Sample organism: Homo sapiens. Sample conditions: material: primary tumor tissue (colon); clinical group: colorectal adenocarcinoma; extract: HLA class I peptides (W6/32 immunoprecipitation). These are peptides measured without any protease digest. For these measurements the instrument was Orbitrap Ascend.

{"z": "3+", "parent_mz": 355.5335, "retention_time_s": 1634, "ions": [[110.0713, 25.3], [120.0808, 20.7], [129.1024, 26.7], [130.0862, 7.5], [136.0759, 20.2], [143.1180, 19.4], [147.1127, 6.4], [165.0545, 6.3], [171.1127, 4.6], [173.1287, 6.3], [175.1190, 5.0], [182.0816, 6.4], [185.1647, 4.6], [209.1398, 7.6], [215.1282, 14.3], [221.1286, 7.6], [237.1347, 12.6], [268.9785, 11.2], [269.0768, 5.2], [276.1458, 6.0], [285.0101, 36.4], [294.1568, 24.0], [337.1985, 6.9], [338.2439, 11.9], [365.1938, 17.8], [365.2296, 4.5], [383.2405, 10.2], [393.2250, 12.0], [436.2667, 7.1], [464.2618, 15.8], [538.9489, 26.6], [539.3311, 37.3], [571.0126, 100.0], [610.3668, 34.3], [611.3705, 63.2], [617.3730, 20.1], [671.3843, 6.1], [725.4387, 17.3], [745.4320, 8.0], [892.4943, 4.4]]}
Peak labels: y1 +R at 175.1190 | y5 at 617.3730 | y6 +Q at 745.4320 | y7 +F at 892.4943 | imm(F) at 120.0808
Candidate: ATFQSINKR, 0.90
Chemical formula: C46H77N15O14
Calculated mass: 1063.5774 Da
Error: +1.2 ppm
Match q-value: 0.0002